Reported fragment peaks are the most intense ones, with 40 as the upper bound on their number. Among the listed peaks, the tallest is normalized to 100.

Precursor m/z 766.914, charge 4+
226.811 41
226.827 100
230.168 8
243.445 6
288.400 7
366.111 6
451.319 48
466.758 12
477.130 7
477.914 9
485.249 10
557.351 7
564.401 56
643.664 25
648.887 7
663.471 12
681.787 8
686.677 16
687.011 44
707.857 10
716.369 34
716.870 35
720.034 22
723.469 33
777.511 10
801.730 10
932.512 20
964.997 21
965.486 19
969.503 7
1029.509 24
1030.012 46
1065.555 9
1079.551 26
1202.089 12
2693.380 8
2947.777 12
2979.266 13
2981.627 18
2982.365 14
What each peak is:
451.319 → y1
564.401 → y2
663.471 → y3
777.511 → y4
932.512 → b5
466.758 → b5(2+)
716.369 → b9(2+)
477.914 → b9(3+)
964.997 → b14(2+)
643.664 → b14(3+)
1029.509 → b15(2+)
686.677 → b15(3+)
557.351 → b2-H2O
707.857 → b9-NH3(2+)
716.870 → b9(2+) isotope
1030.012 → b15(2+) isotope
Possible sequences:
* [TMTpro]-NREIDMRPDPITADEVMNVIK[TMTpro], 0.90
PTMs: a TMTpro tag on the N-terminus and a TMTpro tag on K21 | Molecular formula: C119[13C]14H224N32[15N]4O41S2 | Calculated mass: 3063.6342 Da | Backbone bonds with an ion: 8 of 20 | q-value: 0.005 | Residues the ladder does not order: N1-D5, M6-D9, P10-D14, V16-M17

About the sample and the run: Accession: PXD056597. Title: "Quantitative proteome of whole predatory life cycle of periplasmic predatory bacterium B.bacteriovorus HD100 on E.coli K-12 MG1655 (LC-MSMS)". Sample origin: Bdellovibrio bacteriovorus HD100. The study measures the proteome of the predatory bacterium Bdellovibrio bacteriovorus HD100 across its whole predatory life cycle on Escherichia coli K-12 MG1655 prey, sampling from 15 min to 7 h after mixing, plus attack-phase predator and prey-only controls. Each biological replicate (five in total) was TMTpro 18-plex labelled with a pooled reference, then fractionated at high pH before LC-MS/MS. The sample: strain: HD100 and K-12 MG1655; material: cell pellet; genotype: wild type; medium: Ca/HEPES buffer. enzyme=trypsin. Recorded on Orbitrap Fusion Lumos.